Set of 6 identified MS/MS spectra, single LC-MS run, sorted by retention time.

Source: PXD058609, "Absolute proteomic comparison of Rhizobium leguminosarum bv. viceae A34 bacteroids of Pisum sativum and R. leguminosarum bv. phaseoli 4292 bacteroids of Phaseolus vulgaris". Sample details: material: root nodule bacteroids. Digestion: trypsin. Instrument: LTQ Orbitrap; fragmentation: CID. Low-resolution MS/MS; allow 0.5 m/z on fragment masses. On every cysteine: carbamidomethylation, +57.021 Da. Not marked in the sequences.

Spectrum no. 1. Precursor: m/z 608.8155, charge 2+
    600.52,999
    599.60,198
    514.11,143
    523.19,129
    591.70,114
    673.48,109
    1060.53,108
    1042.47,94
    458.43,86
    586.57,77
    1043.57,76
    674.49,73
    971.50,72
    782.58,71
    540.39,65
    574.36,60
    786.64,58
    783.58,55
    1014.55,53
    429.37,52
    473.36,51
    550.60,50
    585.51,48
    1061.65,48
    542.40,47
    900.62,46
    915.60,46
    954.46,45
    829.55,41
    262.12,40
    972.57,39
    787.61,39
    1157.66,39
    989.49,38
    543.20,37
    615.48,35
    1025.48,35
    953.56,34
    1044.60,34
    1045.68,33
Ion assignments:
y6: 615.48
y9 +MNE: 989.49
y10 +A: 1060.53
b4: 473.36
b7 +EIN: 829.55
b8 +A: 900.62
b10 +AA: 1042.47
b9-H2O: 953.56
b9-NH3: 954.46
b10-NH3: 1025.48
a5: 574.36
a10: 1014.55
precursor-H2O++: 599.60
y10 13C: 1061.65
Putative IDs:
1. RAMNEINAAAR (99%)

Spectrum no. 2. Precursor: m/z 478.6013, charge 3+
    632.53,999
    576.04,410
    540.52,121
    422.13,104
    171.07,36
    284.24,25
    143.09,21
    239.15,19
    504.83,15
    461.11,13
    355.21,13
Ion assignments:
y10++: 540.52
y11++ +A: 576.04
y12++ +L: 632.53
y12+++: 422.13
b2 +GL: 171.07
b3 +L: 284.24
b4 +A: 355.21
a2: 143.09
Putative IDs:
1. GLLAADESTSTIKK (90%)

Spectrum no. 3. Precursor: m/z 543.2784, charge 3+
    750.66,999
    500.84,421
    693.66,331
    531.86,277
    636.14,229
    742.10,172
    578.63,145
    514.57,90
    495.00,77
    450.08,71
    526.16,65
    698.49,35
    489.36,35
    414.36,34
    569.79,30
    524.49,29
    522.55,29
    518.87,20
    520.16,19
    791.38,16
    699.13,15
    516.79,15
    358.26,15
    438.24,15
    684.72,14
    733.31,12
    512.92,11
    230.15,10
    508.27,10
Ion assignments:
y7++: 414.36
y8++ +A: 450.08
y9++ +E: 514.57
y10++ +Q: 578.63
y11++ +D: 636.14
y12++ +D: 693.66
y13++ +N: 750.66
y13+++: 500.84
y14+++ +A: 524.49
Putative IDs:
1. GANDDQEAGINIVRR (99%)

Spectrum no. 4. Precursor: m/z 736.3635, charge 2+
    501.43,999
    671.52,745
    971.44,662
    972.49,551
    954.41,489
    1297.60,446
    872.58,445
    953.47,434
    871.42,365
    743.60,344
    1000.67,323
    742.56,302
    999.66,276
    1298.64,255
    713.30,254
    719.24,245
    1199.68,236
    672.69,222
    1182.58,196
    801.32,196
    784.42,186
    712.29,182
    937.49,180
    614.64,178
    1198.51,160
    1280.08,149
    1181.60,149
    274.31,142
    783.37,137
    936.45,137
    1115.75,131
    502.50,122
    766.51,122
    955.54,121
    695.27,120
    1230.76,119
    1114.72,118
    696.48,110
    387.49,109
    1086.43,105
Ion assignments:
y2 +VR: 274.31
y3 +I: 387.49
y4 +N: 501.43
y6 +GI: 671.52
y7 +A: 742.56
y8 +E: 871.42
y9 +Q: 999.66
y10 +D: 1114.72
b8: 801.32
b10 +GI: 971.44
b12 +NI: 1198.51
b13 +V: 1297.60
b7-H2O: 712.29
b7-NH3: 713.30
b8-H2O: 783.37
b8-NH3: 784.42
b10-H2O: 953.47
b10-NH3: 954.41
b12-NH3: 1181.60
y4 13C: 502.50
y6 13C: 672.69
b10-NH3 13C: 955.54
b13 13C: 1298.64
Putative IDs:
1. GANDDQEAGINIVR (99%)

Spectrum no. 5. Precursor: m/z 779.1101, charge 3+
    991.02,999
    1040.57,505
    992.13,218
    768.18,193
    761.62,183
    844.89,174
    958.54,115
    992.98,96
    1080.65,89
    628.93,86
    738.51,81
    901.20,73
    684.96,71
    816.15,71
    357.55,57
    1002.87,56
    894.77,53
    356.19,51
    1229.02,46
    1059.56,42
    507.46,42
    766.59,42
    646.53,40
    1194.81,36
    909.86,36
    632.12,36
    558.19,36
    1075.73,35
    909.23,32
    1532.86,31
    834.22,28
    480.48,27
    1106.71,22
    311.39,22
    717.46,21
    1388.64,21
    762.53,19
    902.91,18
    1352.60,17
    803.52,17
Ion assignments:
y6++: 357.55
y13++: 684.96
y15++ +VY: 816.15
y16++ +G: 844.89
y17++ +E: 909.23
y18++ +Y: 991.02
y19++ +V: 1040.57
y20++ +A: 1075.73
y20+++: 717.46
b4: 356.19
b10: 1080.65
Putative IDs:
1. ANAVYEGVYLLGTSIARPLISK (90%)

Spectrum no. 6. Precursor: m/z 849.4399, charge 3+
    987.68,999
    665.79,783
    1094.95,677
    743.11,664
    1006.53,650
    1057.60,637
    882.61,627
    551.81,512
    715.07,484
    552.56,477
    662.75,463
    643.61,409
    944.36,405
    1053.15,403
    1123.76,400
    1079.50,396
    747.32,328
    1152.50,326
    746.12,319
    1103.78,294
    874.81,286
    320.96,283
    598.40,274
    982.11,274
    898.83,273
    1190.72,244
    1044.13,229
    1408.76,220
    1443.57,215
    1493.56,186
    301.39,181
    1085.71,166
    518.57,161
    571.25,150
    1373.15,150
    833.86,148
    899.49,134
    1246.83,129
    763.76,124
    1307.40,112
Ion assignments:
y3 +GPK: 301.39
y10: 1006.53
b21++: 1123.76
y13++ or b12++: 665.79
y11-H2O or b10-H2O: 1085.71
y11 or b10: 1103.78
b22++ or y22++: 1152.50
b13 or y14: 1443.57
Putative IDs:
1. IELSSSQQTEINLPFITADASGPK (90%)